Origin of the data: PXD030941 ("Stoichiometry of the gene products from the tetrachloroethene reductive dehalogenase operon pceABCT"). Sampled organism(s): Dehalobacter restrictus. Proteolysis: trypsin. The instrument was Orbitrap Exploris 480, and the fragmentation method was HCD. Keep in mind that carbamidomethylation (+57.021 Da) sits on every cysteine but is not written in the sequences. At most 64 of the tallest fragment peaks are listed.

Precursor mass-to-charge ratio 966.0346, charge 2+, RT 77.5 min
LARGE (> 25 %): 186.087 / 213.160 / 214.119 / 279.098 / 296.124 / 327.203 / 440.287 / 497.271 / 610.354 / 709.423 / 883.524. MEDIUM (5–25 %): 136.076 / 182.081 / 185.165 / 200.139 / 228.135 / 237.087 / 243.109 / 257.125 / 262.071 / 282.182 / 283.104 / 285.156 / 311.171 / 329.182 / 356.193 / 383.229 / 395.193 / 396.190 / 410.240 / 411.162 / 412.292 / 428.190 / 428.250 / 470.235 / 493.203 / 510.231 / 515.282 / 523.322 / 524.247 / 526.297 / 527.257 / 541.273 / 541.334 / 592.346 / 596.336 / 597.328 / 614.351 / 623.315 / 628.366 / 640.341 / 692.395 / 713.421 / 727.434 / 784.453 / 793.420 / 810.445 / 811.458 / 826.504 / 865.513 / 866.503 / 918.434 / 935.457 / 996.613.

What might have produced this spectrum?
#1 IVNITSVVGILGNAGQVNY 99%

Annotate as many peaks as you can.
[(136.076, "immonium Y"), (182.081, "y1"), (185.165, "a2"), (186.087, "internal NA"), (200.139, "internal NI-CO"), (213.160, "b2"), (214.119, "internal VN"), (228.135, "internal NI"), (243.109, "internal GNA"), (257.125, "internal AGQ"), (279.098, "y2-NH3"), (285.156, "internal LGN"), (296.124, "y2"), (311.171, "internal NIT-H2O"), (327.203, "b3"), (329.182, "internal NIT"), (356.193, "internal LGNA"), (395.193, "y3"), (412.292, "a4"), (428.250, "internal VNIT"), (440.287, "b4"), (523.322, "b5-H2O"), (541.334, "b5"), (610.354, "b6-H2O"), (628.366, "b6"), (709.423, "b7-H2O"), (727.434, "b7"), (826.504, "b8"), (865.513, "b9-H2O"), (866.503, "b9-NH3"), (883.524, "b9"), (918.434, "y9-NH3"), (935.457, "y9"), (996.613, "b10")]